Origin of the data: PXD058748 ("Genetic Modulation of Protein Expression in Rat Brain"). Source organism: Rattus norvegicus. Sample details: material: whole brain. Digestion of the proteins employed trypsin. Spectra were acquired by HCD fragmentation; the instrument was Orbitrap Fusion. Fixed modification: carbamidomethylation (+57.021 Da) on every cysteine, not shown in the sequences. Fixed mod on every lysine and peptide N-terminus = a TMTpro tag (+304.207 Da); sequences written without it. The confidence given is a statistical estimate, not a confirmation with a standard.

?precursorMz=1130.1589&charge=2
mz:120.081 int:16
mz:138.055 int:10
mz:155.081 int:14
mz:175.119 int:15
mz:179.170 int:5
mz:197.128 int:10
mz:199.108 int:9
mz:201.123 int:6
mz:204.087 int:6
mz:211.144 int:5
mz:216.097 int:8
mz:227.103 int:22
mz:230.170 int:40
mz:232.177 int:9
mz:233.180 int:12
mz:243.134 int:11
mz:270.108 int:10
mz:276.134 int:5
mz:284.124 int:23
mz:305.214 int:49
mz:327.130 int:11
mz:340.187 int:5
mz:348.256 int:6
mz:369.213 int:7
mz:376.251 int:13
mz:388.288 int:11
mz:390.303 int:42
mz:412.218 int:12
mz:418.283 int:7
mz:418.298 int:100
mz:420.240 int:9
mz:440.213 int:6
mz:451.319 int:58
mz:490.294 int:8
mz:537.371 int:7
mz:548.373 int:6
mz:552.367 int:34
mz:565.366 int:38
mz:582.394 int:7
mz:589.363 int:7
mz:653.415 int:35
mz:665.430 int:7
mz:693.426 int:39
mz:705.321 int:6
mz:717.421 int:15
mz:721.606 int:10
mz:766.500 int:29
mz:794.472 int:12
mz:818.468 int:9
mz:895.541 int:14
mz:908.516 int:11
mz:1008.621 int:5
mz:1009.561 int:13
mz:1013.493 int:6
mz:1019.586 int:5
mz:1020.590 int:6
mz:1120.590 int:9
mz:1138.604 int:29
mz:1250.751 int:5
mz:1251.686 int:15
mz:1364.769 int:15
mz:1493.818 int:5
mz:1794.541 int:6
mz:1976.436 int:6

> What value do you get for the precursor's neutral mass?
2258.303 Da. Working: subtract the proton mass 1.00728 from the m/z, then multiply by 2.

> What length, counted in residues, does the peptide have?
14 residues.

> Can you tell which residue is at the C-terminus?
That is lysine (K).

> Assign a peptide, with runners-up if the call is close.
{"LFQTNTELLELTTK": "confident, 99%"}

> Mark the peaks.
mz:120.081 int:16 imm. F
mz:138.055 int:10 unassigned
mz:155.081 int:14 unassigned
mz:175.119 int:15 unassigned
mz:179.170 int:5 unassigned
mz:197.128 int:10 unassigned
mz:199.108 int:9 unassigned
mz:201.123 int:6 unassigned
mz:204.087 int:6 unassigned
mz:211.144 int:5 unassigned
mz:216.097 int:8 TN internal
mz:227.103 int:22 unassigned
mz:230.170 int:40 unassigned
mz:232.177 int:9 unassigned
mz:233.180 int:12 unassigned
mz:243.134 int:11 EL internal
mz:270.108 int:10 unassigned
mz:276.134 int:5 FQ internal
mz:284.124 int:23 unassigned
mz:305.214 int:49 whole tag
mz:327.130 int:11 unassigned
mz:340.187 int:5 unassigned
mz:348.256 int:6 unassigned
mz:369.213 int:7 unassigned
mz:376.251 int:13 unassigned
mz:388.288 int:11 unassigned
mz:390.303 int:42 a1
mz:412.218 int:12 unassigned
mz:418.283 int:7 unassigned
mz:418.298 int:100 b1
mz:420.240 int:9 unassigned
mz:440.213 int:6 unassigned
mz:451.319 int:58 y1
mz:490.294 int:8 unassigned
mz:537.371 int:7 a2
mz:548.373 int:6 unassigned
mz:552.367 int:34 y2
mz:565.366 int:38 b2
mz:582.394 int:7 unassigned
mz:589.363 int:7 unassigned
mz:653.415 int:35 y3
mz:665.430 int:7 a3
mz:693.426 int:39 b3
mz:705.321 int:6 unassigned
mz:717.421 int:15 unassigned
mz:721.606 int:10 unassigned
mz:766.500 int:29 y4
mz:794.472 int:12 b4
mz:818.468 int:9 unassigned
mz:895.541 int:14 y5
mz:908.516 int:11 b5
mz:1008.621 int:5 y6
mz:1009.561 int:13 b6
mz:1013.493 int:6 unassigned
mz:1019.586 int:5 unassigned
mz:1020.590 int:6 unassigned
mz:1120.590 int:9 b7-H2O
mz:1138.604 int:29 b7
mz:1250.751 int:5 y8
mz:1251.686 int:15 b8
mz:1364.769 int:15 b9
mz:1493.818 int:5 b10
mz:1794.541 int:6 unassigned
mz:1976.436 int:6 unassigned

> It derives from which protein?
Phospholipid-transporting ATPase (Atp11c, D3ZFC5), residues 690 to 703; it is shared, with other genes numbering 1.